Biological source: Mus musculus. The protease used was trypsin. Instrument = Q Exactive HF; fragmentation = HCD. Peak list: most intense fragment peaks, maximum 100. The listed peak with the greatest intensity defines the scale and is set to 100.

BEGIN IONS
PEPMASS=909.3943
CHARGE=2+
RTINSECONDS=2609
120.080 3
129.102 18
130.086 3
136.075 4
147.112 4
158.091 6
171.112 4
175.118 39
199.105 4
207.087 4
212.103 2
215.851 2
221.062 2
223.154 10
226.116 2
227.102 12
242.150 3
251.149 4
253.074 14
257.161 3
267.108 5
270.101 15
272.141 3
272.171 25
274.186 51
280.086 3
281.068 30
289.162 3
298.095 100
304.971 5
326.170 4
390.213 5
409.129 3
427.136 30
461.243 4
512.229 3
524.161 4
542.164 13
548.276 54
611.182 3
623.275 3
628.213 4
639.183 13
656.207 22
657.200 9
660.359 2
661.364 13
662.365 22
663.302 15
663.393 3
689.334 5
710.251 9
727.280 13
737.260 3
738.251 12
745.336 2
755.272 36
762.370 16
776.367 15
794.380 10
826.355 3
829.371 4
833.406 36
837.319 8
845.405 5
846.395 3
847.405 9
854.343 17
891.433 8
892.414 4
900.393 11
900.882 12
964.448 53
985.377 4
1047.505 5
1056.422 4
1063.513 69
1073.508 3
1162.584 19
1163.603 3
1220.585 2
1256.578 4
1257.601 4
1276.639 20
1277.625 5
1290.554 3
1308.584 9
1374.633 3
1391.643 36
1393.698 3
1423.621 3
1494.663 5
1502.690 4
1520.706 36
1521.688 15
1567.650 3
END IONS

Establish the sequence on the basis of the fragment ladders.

Converting the precursor at m/z 909.3943 (2+) to neutral mass gives 1816.774 Da.

In the y series, reading runs from the C-terminus and begins at water plus a proton (19.018):
y1 175.118: +156.100 = R
y2 289.162: +114.044 = N
y3 390.213: +101.051 = T
y4 461.243: +71.030 = A
y5 548.276: +87.033 = S
y6 663.302: +115.026 = D
y7 762.370: +99.068 = V
y8 833.406: +71.036 = A
y9 964.448: +131.042 = M
y10 1063.513: +99.065 = V
y11 1162.584: +99.071 = V
y12 1276.639: +114.055 = N
y14 1520.706: +244.067 = a gap that could be D + E
From the last y ion to the whole peptide (MH+): 297.08 = a gap that could be C(+57.02) + H

b ladder (N-terminus first), start = proton (1.007):
b2 298.095: +297.088 = a gap that could be C(+57.02) + H
b3 427.136: +129.041 = E
b4 542.164: +115.028 = D
b5 656.207: +114.043 = N
b6 755.272: +99.065 = V
b7 854.343: +99.071 = V
b8 985.377: +131.034 = M
b9 1056.422: +71.045 = A

Reading, N- to C-terminus: <297.088>EDNVVMAVDSATNR (unresolved stretches are given as masses).

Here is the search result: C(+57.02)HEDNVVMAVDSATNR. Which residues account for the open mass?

C(+57.02)H accounts for the 297.088 gap (calc. 297.090).
Its calculated mass is 1816.783 Da, and the precursor gives 1816.774.

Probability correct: 0.99
Annotated peaks:
y1-NH3	158.091
internal-AV	171.112
y1	175.118
internal-HE	267.108
a2	270.101
b2-H2O	280.086
y2	289.162
b2	298.095
y3	390.213
b3-H2O	409.129
b3	427.136
y4	461.243
b4-H2O	524.161
b4	542.164
y5	548.276
a5	628.213
b5-NH3	639.183
b5	656.207
y6	663.302
a6	727.280
b6-H2O	737.260
b6-NH3	738.251
y7-NH3	745.336
b6	755.272
y7	762.370
y15++	829.371
y8	833.406
b7-NH3	837.319
b7	854.343
p-H2O++	900.393
p-NH3++	900.882
y9	964.448
b8	985.377
b9	1056.422
y10	1063.513
y11	1162.584
y12	1276.639
y13-NH3	1374.633
y13	1391.643
y14-H2O	1502.690
y14	1520.706